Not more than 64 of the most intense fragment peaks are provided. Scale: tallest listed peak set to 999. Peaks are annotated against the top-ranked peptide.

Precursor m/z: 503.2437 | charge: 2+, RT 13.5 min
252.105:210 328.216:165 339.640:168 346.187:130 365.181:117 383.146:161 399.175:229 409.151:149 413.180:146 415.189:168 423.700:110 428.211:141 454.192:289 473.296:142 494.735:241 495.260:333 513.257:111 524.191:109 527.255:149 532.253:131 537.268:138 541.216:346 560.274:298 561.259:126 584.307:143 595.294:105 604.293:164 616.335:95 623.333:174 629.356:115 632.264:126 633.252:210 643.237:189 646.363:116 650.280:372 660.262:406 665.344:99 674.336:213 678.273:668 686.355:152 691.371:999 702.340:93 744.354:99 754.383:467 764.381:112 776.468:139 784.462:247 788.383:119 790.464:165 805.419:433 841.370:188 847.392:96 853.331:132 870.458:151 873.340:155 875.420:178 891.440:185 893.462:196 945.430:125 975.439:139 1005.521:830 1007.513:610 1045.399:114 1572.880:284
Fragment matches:
* 328.216 = y3
* 623.333 = y6
* 754.383 = y7
* 891.440 = y8
* 252.105 = b2
* 383.146 = b3
* 454.192 = b4
* 541.216 = b5
* 678.273 = b6
* 339.640 = b6++
* 524.191 = b5-NH3
* 660.262 = b6-H2O
* 650.280 = a6
* 494.735 = p-NH3++
Candidate: NHMASHPVL
Conf.: 0.99
Not ruled out: n/a
Error: -13.3 ppm
Matched intensity: 28%
Bond coverage: 6 of 8
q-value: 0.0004
Source protein: Sorting nexin-18 (SNX18, Q96RF0)
Residues: 361-369
Precursor neutral mass: 1004.473 Da
Order not shown by the fragments: P7-L9

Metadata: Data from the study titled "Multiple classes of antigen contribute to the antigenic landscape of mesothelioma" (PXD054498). Sample origin: Homo sapiens. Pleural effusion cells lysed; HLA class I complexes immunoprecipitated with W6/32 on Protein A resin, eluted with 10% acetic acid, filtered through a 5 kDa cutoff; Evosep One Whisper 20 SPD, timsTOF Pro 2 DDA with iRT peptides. Recorded for this sample: material: pleural effusion cells; clinical group: epithelioid malignant pleural mesothelioma; extract: HLA class I peptides (W6/32 immunoprecipitation). Which protease was used? None; the peptides were measured undigested. Instrument | Bruker Daltonics timsTOF series.